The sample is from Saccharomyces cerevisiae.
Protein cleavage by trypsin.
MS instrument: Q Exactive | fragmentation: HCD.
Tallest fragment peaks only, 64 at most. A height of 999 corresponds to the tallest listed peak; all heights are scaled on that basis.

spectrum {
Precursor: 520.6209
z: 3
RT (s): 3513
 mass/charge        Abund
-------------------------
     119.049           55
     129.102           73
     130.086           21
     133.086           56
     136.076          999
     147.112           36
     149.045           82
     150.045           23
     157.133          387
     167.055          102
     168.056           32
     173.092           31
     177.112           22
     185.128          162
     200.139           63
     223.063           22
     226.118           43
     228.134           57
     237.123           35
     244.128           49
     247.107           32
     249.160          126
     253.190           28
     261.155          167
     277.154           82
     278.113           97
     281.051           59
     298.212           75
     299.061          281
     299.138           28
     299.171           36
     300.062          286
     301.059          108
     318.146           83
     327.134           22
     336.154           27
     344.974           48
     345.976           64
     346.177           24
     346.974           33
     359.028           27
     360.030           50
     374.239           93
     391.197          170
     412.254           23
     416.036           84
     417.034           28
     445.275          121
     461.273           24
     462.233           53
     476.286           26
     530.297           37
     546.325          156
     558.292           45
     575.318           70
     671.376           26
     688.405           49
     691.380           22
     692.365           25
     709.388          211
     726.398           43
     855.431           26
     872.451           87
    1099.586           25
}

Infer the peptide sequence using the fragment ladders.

The precursor is at m/z 520.6209, its charge is 3+, and its neutral mass is 1558.841 Da.

Here is the y series, read from the C-terminus and starting from water plus a proton (19.018):
y1 147.112: +128.094 = K
y2 261.155: +114.043 = N
y3 374.239: +113.084 = L/I
y4 445.275: +71.036 = A
y5 546.325: +101.050 = T
y6 709.388: +163.063 = Y
y7 872.451: +163.063 = Y
y9 1099.586: +227.135 = a gap that fits A + R, or L/I + N, or Q + V (order open)
Beyond the last y ion, up to the whole peptide (MH+): 460.26 = residues left unassigned

b series | from N-terminus | start H+ (1.007):
b2 185.128: +184.121 = a gap that fits A + L/I (order open)
b3 298.212: +113.084 = L/I
b4 461.273: +163.061 = Y
b5 575.318: +114.045 = N
b6 688.405: +113.087 = L/I

Partial sequence: <184.121>LYNLYYTALNK. L is written for L/I.

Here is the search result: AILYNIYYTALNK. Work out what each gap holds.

AI weighs 184.121, for the gap of 184.121.
The whole peptide comes to 1558.840 Da, against 1558.841 measured.

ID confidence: firm
Ion assignments: y1-H2O at 129.102, y1-NH3 at 130.086, Imm-Y at 136.076, y1 at 147.112, a2 at 157.133, int TA at 173.092, b2 at 185.128, int NI-CO at 200.139, int NI at 228.134, y2-NH3 at 244.128, int LY-CO at 249.160, y2 at 261.155, int LY at 277.154, int YN at 278.113, b3 at 298.212, int YY-CO at 299.138, int ALN at 299.171, int YTA-H2O at 318.146, int YY at 327.134, int YTA at 336.154, y3 at 374.239, int LYN at 391.197, y4 at 445.275, b4 at 461.273, y5 at 546.325, b5-NH3 at 558.292, b5 at 575.318, b6-NH3 at 671.376, b6 at 688.405, y6-H2O at 691.380, y6-NH3 at 692.365, y6 at 709.388, y7-NH3 at 855.431, y7 at 872.451, y9 at 1099.586